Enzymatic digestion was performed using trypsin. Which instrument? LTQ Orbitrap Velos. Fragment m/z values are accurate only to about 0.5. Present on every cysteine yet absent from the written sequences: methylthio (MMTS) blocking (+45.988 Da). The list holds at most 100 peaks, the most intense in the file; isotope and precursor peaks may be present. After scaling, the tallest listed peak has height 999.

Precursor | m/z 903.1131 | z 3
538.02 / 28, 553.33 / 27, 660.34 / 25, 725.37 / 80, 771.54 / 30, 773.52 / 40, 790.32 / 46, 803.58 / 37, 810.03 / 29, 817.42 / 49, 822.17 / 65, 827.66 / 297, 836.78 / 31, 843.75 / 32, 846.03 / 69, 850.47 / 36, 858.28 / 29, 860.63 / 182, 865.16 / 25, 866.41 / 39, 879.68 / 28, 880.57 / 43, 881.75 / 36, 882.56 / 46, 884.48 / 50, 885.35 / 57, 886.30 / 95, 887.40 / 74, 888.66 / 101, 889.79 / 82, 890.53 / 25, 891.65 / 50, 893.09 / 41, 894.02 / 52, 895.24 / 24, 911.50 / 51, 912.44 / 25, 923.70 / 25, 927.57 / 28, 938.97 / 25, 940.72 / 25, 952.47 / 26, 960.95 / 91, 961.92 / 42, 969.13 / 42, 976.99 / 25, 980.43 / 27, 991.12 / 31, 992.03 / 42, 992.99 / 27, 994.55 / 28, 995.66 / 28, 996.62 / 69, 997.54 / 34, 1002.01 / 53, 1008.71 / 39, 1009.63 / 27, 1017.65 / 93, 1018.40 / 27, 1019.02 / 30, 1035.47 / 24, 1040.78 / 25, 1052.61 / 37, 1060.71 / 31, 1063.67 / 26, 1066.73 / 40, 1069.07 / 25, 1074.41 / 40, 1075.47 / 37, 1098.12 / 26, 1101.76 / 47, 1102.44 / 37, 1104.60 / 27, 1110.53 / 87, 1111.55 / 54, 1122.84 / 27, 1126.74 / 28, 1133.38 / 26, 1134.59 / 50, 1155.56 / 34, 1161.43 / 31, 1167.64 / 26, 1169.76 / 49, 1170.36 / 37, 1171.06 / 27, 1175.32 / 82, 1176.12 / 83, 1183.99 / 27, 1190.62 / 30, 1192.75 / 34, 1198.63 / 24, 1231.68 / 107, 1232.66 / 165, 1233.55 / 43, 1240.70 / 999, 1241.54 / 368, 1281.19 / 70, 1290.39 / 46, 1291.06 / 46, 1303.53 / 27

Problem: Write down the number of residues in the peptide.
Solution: Number of residues: 22.

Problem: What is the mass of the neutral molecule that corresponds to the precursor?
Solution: 2706.317 Da. Working: subtract the proton mass 1.00728 from the m/z, then multiply by 3.

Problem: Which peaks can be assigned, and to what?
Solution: 553.33 -> y5, 725.37 -> y7, 827.66 -> y20^3, 860.63 -> y21^3, 886.30 -> b7, 960.95 -> y16^2, 1017.65 -> b8 or y17^2, 1110.53 -> y18^2, 1175.32 -> b19^2, 1231.68 -> b20^2 or y20-H2O^2, 1240.70 -> y20^2, 1303.53 -> y11

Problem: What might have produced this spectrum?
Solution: KVPYWLVMNSWNDYWGDHGLVK
How sure: 99%

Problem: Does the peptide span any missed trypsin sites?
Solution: Cleavage did not occur after K1; the total is 1.

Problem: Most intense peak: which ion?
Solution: The peak at m/z 1240.70 belongs to y20^2, i.e. the last 20 residues (PYWLVMNSWNDYWGDHGLVK), charge 2+.